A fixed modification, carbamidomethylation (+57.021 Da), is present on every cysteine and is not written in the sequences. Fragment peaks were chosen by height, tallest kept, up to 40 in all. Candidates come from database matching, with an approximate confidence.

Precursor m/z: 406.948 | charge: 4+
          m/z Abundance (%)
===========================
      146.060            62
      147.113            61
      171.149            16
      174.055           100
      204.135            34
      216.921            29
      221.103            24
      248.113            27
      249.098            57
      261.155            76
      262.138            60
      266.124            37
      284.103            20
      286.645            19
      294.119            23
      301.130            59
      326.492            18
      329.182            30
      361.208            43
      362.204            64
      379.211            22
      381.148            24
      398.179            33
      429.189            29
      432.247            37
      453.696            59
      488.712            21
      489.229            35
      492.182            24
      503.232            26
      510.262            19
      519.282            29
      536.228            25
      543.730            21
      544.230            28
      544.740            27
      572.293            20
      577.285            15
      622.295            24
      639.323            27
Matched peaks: 147.113 -> y1 +K, 262.138 -> y2 +D, 361.208 -> y3 +V, 432.247 -> y4 +A, 519.282 -> y5 +S, 301.130 -> b2 +YH, 429.189 -> b3 +Q, 453.696 -> b8(2+), 503.232 -> b9(2+) +V
Shortlist:
- YHQPGHEGVTSAVDK 99%
Modifications: none | Calculated mass: 1623.7641 Da | Bonds covered: 9 of 14 | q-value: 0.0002 | Taxon: Bos taurus

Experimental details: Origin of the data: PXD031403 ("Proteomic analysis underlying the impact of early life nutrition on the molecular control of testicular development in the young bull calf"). Sampled organism(s): Bos taurus. Recorded for this sample: material: testes parenchyma. The digest was prepared with trypsin. The instrument was Q Exactive, and the fragmentation method was HCD.